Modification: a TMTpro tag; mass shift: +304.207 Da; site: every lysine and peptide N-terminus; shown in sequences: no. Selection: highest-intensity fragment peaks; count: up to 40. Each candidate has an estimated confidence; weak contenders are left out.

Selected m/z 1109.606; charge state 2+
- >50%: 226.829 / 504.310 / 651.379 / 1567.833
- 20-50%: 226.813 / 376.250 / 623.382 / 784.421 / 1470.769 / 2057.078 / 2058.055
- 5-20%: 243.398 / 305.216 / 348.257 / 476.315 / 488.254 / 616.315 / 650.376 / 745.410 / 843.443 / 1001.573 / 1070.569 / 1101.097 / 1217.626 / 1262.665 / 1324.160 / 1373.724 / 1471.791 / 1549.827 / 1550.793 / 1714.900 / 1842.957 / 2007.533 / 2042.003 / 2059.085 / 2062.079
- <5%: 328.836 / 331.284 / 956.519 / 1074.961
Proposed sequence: AQFPPGVFNLVQGAGAAGGR, probability 0.99
Calculated mass: 2217.1979 Da
Explained intensity: 65%
Source protein: Succinylglutamic semialdehyde dehydrogenase (astD, Q6MRF6)
Taxon: Bdellovibrio bacteriovorus
Order not shown by the fragments: G6-V7, V11-Q12, G13-A14, G15-R20
Fragment ions: 488.25 y6; 616.32 y8; 843.44 y10; 956.52 y11; 1070.57 y12; 1217.63 y13; 1373.72 y15; 1470.77 y16; 1567.83 y17; 784.42 y17 2+; 1714.90 y18; 1842.96 y19; 376.25 b1; 504.31 b2; 651.38 b3; 1001.57 b7; 1550.79 y17-NH3; 348.26 a1; 476.32 a2; 623.38 a3; 1101.10 parent-NH3 2+; 305.22 cleaved tag

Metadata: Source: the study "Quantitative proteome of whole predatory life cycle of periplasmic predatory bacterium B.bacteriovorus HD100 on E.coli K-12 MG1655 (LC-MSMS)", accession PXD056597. Species: Bdellovibrio bacteriovorus HD100. Enzyme: trypsin. Acquisition instrument: Orbitrap Fusion Lumos.